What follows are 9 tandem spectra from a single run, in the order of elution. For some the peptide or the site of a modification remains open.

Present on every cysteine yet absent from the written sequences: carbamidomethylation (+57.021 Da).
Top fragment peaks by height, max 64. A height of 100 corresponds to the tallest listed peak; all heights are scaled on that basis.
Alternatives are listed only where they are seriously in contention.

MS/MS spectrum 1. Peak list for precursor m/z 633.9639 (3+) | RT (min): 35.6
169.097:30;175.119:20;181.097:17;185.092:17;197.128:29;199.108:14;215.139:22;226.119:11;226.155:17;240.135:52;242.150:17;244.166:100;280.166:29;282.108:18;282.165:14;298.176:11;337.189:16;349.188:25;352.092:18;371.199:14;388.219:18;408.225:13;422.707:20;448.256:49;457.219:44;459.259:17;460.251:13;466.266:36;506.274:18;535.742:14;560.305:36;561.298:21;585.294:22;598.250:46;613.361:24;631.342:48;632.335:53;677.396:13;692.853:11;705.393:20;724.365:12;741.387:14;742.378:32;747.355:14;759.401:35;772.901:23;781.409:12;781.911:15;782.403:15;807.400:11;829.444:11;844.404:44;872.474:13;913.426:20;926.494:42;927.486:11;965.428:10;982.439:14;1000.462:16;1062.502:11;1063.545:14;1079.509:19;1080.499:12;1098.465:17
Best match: PAPTVPAAPSS[Phospho]PDATSEPK (90%) or PAPTVPAAPS[Phospho]SPDATSEPK (5%)
Error: +1.9 ppm; Measured neutral mass: 1898.870 Da
Interpreted peaks (first sequence):
m/z 244.166: y(2)
m/z 240.135: internal PAA
m/z 448.256: b(5)-H2O
m/z 598.250: y(11)^2
m/z 844.404: y(8)
m/z 457.219: y(9)-H3PO4^2
m/z 466.266: b(5)
m/z 169.097: b(2)
m/z 280.166: internal PTV-H2O
m/z 349.188: b(4)-H2O
m/z 705.393: b(8)
m/z 913.426: y(9)-H3PO4
m/z 422.707: y(8)^2
m/z 352.092: internal PSS[Phospho]
m/z 226.155: y(2)-H2O
m/z 1000.462: y(10)-H3PO4
m/z 337.189: internal PAAP
m/z 747.355: y(7)
m/z 677.396: a(8)
m/z 298.176: internal PTV

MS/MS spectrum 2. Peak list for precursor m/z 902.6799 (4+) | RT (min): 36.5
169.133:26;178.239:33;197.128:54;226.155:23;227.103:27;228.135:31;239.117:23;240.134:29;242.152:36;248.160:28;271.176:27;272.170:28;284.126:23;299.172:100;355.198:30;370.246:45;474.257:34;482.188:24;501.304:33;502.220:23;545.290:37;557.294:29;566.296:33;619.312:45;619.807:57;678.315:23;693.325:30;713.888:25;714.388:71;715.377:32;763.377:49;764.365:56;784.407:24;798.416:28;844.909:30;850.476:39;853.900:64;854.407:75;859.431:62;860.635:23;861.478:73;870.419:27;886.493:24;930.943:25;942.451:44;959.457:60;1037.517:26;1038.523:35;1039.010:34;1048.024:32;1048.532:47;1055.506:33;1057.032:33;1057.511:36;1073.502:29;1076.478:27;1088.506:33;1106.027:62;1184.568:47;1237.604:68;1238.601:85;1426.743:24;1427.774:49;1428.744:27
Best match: KPTETPPVKETQQEPGEES[Phospho]PVPSEEHLAPETK selected as M+2 (70%) or KPTETPPVKET[Phospho]QQEPGEESPVPSEEHLAPETK selected as M+2 (15%) or anything else (15%)
Measured neutral mass: 3606.690 Da (M+2 peak)
Interpreted peaks (first sequence):
m/z 1238.601: y(11) 13C
m/z 1237.604: y(11)
m/z 1184.568: b(22)-H3PO4^2
m/z 619.312: y(11)^2
m/z 850.476: b(8)
m/z 545.290: y(5)
m/z 474.257: y(4)
m/z 557.294: b(5)
m/z 248.160: y(2)
m/z 226.155: b(2)

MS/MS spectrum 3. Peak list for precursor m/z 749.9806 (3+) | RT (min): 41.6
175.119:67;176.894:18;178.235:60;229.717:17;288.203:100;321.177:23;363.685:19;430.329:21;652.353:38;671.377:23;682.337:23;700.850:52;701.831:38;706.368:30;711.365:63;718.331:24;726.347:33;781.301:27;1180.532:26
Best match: unidentified
Measured neutral mass: 2246.920 Da

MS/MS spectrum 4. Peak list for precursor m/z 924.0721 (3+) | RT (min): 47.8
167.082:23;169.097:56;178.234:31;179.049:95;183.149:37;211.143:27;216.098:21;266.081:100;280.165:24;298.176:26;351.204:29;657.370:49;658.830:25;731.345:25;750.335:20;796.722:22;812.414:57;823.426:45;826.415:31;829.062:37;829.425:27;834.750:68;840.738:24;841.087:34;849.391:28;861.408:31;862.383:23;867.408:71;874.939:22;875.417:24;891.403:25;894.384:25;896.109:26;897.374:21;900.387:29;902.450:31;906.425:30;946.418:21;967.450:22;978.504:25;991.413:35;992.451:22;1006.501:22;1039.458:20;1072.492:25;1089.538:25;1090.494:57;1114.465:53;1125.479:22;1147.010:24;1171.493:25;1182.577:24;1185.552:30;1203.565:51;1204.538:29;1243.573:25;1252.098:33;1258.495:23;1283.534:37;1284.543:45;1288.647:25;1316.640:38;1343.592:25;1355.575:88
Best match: SRTLS[Phospho]QSSESGTLPSGPPGHTMEVSC selected as M+1 (25%) or S[Phospho]RTLSQSSESGTLPSGPPGHTMEVSC selected as M+1 (20%) or SRTLSQS[Phospho]SESGTLPSGPPGHTMEVSC selected as M+1 (15%) or SRTLSQSS[Phospho]ESGTLPSGPPGHTMEVSC selected as M+1 (15%) or anything else (25%)
Measured neutral mass: 2769.194 Da (M+1 peak)
Interpreted peaks (first sequence):
m/z 266.081: y(2)
m/z 179.049: y(1)
m/z 1355.575: y(13)
m/z 1114.465: y(10)
m/z 1203.565: b(12)-H3PO4
m/z 1284.543: b(12)-H2O 13C
m/z 1316.640: b(13)-H3PO4
m/z 1283.534: b(12)-H2O
m/z 829.425: b(8)-H3PO4
m/z 298.176: internal LPS
m/z 658.830: b(13)-H3PO4^2
m/z 1171.493: y(11)
m/z 280.165: internal LPS-H2O

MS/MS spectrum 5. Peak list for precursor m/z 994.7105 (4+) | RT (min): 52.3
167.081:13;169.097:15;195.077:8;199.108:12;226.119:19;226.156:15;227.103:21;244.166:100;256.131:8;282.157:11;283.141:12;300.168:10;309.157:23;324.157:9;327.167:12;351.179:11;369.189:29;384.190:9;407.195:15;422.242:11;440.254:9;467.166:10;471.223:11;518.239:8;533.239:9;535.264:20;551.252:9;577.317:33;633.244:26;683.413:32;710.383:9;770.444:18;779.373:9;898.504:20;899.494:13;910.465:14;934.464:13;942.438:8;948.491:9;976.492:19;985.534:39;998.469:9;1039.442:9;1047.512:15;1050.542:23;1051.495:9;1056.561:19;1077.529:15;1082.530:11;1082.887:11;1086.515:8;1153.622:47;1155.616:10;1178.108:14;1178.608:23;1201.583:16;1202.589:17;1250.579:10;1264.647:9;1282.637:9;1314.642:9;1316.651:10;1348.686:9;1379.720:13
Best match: GNKS[Phospho]PSPPPDGSPAAT[Phospho]PEIRVN[Deamidated]HEPEPASGASPGATIPK (55%) or GNKS[Phospho]PS[Phospho]PPPDGSPAATPEIRVNHEPEPASGASPGATIPK selected as M+1 (25%) or anything else (20%)
Measured neutral mass: 3974.813 Da
Interpreted peaks (first sequence):
m/z 244.166: y(2)
m/z 1153.622: y(13)
m/z 985.534: y(11)
m/z 577.317: y(13)^2
m/z 683.413: y(7)
m/z 369.189: b(4)-H3PO4
m/z 633.244: b(6)-H2O
m/z 1178.608: y(23)^2 13C
m/z 227.103: internal PE
m/z 898.504: y(10)
m/z 226.119: internal PGA
m/z 1056.561: y(12)
m/z 770.444: y(8)
m/z 407.195: internal PPPD
m/z 226.156: y(2)-H2O
m/z 169.097: internal PA
m/z 1178.108: y(23)^2
m/z 1379.720: y(15)
m/z 283.141: b(3)-NH3
m/z 199.108: internal PE-CO
m/z 327.167: internal SPAA
m/z 471.223: internal PASGAS
m/z 282.157: b(3)-H2O
m/z 300.168: b(3)
m/z 467.166: b(4)
m/z 384.190: internal PASGA
m/z 324.157: internal PEP
m/z 1039.442: b(10)-H2O
m/z 1264.647: y(14)-H2O
m/z 440.254: internal PGATI
m/z 551.252: internal PPPDGS
m/z 710.383: y(21)^3
m/z 256.131: internal SPA

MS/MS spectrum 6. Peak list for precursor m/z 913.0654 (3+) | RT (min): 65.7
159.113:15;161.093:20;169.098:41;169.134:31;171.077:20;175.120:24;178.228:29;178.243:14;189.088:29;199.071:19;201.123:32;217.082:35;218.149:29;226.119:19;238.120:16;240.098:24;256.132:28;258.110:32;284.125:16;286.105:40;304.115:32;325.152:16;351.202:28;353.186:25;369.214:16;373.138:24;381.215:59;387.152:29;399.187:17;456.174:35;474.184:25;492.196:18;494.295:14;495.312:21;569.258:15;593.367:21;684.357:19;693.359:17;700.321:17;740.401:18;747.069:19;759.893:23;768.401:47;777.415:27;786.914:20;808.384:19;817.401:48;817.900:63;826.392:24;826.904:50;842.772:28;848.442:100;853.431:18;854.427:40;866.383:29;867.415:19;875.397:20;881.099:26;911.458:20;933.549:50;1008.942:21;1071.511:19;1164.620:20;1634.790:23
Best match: TSSESIVSVPAS[Phospho]S[Phospho]TSGS[Phospho]PSRVIYAK (20%) or TSSESIVSVPAS[Phospho]S[Phospho]T[Phospho]SGSPSRVIYAK (15%) or TSSESIVS[Phospho]VPAS[Phospho]S[Phospho]TSGSPSRVIYAK (10%) or TSSESIVS[Phospho]VPASS[Phospho]TSGS[Phospho]PSRVIYAK (10%) or anything else (45%)
Measured neutral mass: 2736.174 Da
Interpreted peaks (first sequence):
m/z 381.215: y(3)
m/z 933.549: y(8)
m/z 286.105: internal SSE-H2O
m/z 304.115: internal SSE
m/z 201.123: y(2)-NH3
m/z 258.110: b(3)-H2O
m/z 218.149: y(2)
m/z 387.152: b(4)-H2O
m/z 189.088: b(2)
m/z 474.184: b(5)-H2O
m/z 593.367: y(5)
m/z 875.397: y(16)-H3PO4^2
m/z 161.093: a(2)
m/z 171.077: b(2)-H2O
m/z 492.196: b(5)
m/z 494.295: y(4)

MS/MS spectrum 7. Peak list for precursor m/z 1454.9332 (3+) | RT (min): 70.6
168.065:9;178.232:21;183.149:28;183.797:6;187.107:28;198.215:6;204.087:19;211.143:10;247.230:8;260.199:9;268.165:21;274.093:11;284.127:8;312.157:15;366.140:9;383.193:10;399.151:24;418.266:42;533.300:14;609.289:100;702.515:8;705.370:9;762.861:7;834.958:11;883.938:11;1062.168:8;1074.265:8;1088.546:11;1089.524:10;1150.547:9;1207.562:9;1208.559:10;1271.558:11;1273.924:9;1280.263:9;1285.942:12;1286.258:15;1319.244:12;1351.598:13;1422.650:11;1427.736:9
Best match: DVPLGPEDPKEEDGS[Phospho]FDYS[Phospho]DEDNKPLQGS[Phospho]QTSLDGTIK (10%) or DVPLGPEDPKEEDGS[Phospho]FDYS[Phospho]DEDNKPLQGSQTS[Phospho]LDGTIK (5%) or DVPLGPEDPKEEDGS[Phospho]FDYS[Phospho]DEDNKPLQGSQT[Phospho]SLDGTIK (5%) or DVPLGPEDPKEEDGS[Phospho]FDY[Phospho]SDEDNKPLQGS[Phospho]QTSLDGTIK (5%) or anything else (75%)
Measured neutral mass: 4361.778 Da
Interpreted peaks (first sequence):
m/z 609.289: internal PLGPED
m/z 418.266: y(4)
m/z 187.107: a(2)
m/z 399.151: internal GPED
m/z 268.165: internal PLG
m/z 312.157: b(3)
m/z 533.300: y(5)
m/z 834.958: y(16)-H3PO4^2
m/z 1088.546: y(11)-H3PO4
m/z 883.938: y(16)^2
m/z 260.199: y(2)
m/z 284.127: internal GPE
m/z 762.861: y(14)^2

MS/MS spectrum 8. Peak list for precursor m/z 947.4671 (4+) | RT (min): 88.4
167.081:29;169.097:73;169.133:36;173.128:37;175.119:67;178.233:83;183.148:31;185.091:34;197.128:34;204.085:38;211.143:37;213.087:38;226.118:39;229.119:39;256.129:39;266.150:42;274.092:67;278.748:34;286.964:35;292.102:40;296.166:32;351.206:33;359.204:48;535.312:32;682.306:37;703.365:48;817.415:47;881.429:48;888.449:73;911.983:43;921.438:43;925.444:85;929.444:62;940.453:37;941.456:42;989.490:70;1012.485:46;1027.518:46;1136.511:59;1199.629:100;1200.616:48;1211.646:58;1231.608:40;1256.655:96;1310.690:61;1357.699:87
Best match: TTAGTYSS[Phospho]PPPASYSTLQAPALSVTGPITANSEQIAR selected as M+1 (30%) or TTAGTYS[Phospho]SPPPASYSTLQAPALSVTGPITANSEQIAR selected as M+1 (10%) or TTAGTYSSPPPAS[Phospho]YSTLQAPALSVTGPITANSEQIAR selected as M+1 (5%) or TTAGTYSSPPPASYS[Phospho]TLQAPALSVTGPITANSEQIAR selected as M+1 (5%) or anything else (50%)
Measured neutral mass: 3785.839 Da (M+1 peak)
Interpreted peaks (first sequence):
m/z 1199.629: y(11)
m/z 1256.655: y(12)
m/z 1357.699: y(13)
m/z 888.449: y(8)
m/z 989.490: y(9)
m/z 175.119: y(1)
m/z 703.365: y(6)
m/z 817.415: y(7)
m/z 266.150: internal PPA
m/z 256.129: b(3)-H2O
m/z 682.306: b(7)
m/z 185.091: b(2)-H2O

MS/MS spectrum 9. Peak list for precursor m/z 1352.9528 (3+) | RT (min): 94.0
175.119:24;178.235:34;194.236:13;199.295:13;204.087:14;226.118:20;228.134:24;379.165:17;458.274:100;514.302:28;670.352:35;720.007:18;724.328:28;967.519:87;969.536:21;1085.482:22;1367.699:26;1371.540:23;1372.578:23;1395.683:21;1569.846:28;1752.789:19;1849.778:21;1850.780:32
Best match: QILPT[Phospho]PSLIPTIEEEDSDEDCPQGSQQPSLPDPVSR selected as M+2 (35%) or QILPTPS[Phospho]LIPTIEEEDSDEDCPQGSQQPSLPDPVSR selected as M+2 (15%) or anything else (50%)
Measured neutral mass: 4055.837 Da (M+2 peak)
Interpreted peaks (first sequence):
m/z 458.274: y(4)
m/z 967.519: y(9)
m/z 670.352: y(6)
m/z 1367.699: y(13)
m/z 175.119: y(1)
m/z 226.118: internal PQ

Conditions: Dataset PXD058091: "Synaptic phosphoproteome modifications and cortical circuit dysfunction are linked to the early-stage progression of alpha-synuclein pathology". Sample organism: Mus musculus. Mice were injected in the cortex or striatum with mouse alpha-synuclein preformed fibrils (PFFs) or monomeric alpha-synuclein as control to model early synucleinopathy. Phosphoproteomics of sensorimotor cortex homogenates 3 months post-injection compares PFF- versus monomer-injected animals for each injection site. Cortex homogenized in ammonium bicarbonate with inhibitors, acetone precipitated, reduced/alkylated (iodoethanol), barocycler trypsin digestion, C18 desalting, PolyMAC phosphopeptide enrichment; nanoLC C18 160-min gradient, Orbitrap Fusion Lumos DDA HCD. Experimental condition: strain: C57; material: sensorimotor cortex homogenate; treatment: monomeric alpha-synuclein (control); time: 3 months post-injection; extract: phosphopeptide enrichment (PolyMAC). Digestion of the proteins employed trypsin. Instrument: Orbitrap Fusion Lumos; fragmentation: HCD.